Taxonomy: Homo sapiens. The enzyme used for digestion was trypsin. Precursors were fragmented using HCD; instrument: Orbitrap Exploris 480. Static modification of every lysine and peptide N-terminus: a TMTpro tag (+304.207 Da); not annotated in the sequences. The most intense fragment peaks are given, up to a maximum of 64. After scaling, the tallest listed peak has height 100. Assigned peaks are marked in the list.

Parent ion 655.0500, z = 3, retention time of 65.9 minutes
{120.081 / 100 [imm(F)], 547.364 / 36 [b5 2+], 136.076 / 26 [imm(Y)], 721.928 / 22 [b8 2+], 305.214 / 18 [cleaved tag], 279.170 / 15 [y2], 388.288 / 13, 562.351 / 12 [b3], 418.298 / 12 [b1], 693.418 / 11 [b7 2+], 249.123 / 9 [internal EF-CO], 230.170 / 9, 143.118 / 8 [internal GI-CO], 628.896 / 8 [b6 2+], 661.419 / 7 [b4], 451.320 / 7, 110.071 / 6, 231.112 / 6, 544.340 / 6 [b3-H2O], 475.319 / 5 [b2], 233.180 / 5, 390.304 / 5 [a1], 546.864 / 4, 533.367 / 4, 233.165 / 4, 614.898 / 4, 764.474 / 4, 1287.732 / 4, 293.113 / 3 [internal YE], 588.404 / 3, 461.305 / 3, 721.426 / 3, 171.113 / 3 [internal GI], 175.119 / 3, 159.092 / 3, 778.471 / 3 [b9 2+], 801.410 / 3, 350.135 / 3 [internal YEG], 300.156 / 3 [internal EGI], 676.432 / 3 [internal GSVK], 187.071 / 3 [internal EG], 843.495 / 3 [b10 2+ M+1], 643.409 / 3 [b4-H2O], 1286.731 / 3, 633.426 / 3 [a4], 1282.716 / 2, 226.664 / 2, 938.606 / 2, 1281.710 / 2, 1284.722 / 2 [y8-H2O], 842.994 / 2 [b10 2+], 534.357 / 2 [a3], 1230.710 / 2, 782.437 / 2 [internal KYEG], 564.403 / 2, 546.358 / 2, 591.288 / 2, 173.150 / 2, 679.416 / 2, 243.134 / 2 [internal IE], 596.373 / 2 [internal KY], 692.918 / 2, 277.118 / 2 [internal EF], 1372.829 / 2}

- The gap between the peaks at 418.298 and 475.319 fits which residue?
  Observed difference: 57.021. Matching residue: glycine (G). Residue mass: 57.021.

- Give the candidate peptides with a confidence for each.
  IGSVKYEGIEFI (99%)

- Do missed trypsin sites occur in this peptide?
  Total missed: 1 (after K5).

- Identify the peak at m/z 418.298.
  It is b1 at m/z 418.298: the first residue (I), charge 1+.

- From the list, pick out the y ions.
  y2.